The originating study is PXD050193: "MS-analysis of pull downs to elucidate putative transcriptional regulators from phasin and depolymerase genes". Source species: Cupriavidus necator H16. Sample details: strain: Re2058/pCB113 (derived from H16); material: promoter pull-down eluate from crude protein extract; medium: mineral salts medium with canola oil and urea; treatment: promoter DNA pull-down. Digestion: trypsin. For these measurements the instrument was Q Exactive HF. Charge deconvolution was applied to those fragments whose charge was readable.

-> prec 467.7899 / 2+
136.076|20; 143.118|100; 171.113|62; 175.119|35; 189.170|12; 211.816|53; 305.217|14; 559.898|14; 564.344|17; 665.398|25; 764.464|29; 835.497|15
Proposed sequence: VAVTYLLR 99%
Monoisotopic mass: 933.5648 Da | Precursor mass error: +0.5 ppm | Bond coverage: 5 of 7 | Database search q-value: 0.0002 | Protein match: MarR family transcriptional regulator (H16_A0929, Q0KD46) | Protein's organism: Cupriavidus necator | Residues the ladder does not order: Y5-L7
Peak identities: {"136.076": "imm. Y", "143.118": "a2", "171.113": "b2", "175.119": "y1", "564.344": "y4", "665.398": "y5", "764.464": "y6", "835.497": "y7"}